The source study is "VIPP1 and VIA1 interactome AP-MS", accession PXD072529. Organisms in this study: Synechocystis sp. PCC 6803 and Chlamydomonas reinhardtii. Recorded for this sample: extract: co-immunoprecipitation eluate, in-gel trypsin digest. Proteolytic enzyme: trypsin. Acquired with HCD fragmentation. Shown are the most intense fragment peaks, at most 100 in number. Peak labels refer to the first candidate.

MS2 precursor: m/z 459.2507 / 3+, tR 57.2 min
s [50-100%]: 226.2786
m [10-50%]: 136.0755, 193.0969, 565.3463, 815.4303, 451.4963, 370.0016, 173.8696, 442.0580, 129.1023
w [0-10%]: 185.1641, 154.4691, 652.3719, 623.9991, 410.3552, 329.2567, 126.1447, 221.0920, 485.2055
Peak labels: 565.3463 (y5+); 652.3719 (y6+ +S); 815.4303 (y7+ +Y); 221.0920 (b2+ +GY); 129.1023 (y1-H2O+); 193.0969 (a2+); 136.0755 (imm(Y))
Candidate peptides:
#1 GYQLVYSPHIAK: probable, 90%
Mods: none
Chemical formula: C65H98N16O17
Theoretical neutral mass: 1374.7296 Da
Error: +0.5 ppm
Species: Chlamydomonas reinhardtii
Measured neutral mass: 1374.730 Da
Residues the ladder does not order: G1-Y2, Q3-V5, P8-K12